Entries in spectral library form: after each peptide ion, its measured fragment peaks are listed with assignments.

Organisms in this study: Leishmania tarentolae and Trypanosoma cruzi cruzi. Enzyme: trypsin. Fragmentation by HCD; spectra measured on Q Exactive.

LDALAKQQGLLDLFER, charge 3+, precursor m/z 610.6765
129.1023 = 705
136.0754 = 52
147.1122 = 66
157.1336 = 378 int. AL-CO
159.0764 = 54 int. DA-CO
165.1022 = 290
175.0901 = 82
175.1190 = 355 y1
183.1128 = 271
185.1286 = 236 int. AL
187.0713 = 66 int. DA
200.1391 = 275 int. AK
201.1234 = 577 a2
203.0860 = 64
213.0872 = 51
217.0979 = 61
229.1181 = 919 b2
232.0749 = 59
239.0937 = 61
240.0964 = 65
260.1960 = 106
272.1603 = 54 a3
284.1236 = 77
288.1338 = 57
299.0620 = 54
300.1552 = 999 b3
304.1608 = 82 y2
308.1048 = 79
312.1773 = 54
355.0695 = 193
356.0700 = 279
363.1149 = 47
367.2355 = 81
371.1935 = 94 int. DALA
385.2472 = 134
410.2029 = 47
451.2296 = 246 y3
512.3196 = 60
564.3149 = 463 y4
571.2748 = 68
627.3516 = 53
673.8715 = 90 y11++
674.3813 = 61
679.3410 = 577 y5
700.3182 = 75
709.3938 = 76 y12++
709.8964 = 200
792.4250 = 535 y6
801.4492 = 52 y14++
829.3608 = 115
850.5057 = 63
858.9672 = 53 y15++
905.5116 = 83 y7
925.5073 = 85 b9
949.5667 = 59
960.4038 = 89
962.5402 = 289
1038.5964 = 66 b10
1073.5669 = 94 y9-NH3
1074.5076 = 49
1090.5896 = 217 y9
1189.5211 = 66
1201.6150 = 76 y10-NH3
1218.6500 = 222 y10
Reliability: near certain, 99%